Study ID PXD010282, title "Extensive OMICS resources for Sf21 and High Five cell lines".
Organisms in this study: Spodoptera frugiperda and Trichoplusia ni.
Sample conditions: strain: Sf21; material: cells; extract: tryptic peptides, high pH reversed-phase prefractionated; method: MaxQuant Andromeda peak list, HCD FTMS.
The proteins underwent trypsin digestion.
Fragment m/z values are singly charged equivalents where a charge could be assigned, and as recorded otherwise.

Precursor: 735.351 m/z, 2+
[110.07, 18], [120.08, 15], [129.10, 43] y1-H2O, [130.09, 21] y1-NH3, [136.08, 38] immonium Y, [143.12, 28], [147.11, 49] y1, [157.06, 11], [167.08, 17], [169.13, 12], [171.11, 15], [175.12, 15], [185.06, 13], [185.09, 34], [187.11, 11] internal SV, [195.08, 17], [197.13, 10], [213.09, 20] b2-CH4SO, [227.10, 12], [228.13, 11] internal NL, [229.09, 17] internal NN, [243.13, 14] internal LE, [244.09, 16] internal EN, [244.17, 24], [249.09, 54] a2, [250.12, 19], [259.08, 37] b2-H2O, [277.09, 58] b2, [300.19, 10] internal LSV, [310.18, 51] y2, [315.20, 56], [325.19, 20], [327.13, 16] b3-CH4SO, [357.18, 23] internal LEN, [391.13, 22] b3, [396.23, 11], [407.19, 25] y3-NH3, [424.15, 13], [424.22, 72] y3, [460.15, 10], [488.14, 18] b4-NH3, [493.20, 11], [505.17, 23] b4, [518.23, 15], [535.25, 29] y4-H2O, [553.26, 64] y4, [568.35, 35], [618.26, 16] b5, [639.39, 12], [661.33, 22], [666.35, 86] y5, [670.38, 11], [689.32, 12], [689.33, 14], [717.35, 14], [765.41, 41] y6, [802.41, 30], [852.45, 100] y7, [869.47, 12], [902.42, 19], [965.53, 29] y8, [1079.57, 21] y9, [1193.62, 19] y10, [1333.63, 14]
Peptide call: M[+15.9949]ENNLSVLENYK - secure
Mods: oxidation on M1
Chemical formula: C62H100N16O23S
Cleavages seen: 10 of 11
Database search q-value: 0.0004
Protein: Uncharacterized protein LOC118274608 (LOC118274608, A0A9R0EPW5)
Location: 971-982
Protein's organism: Spodoptera frugiperda
Stretches of unproven order: M1-E2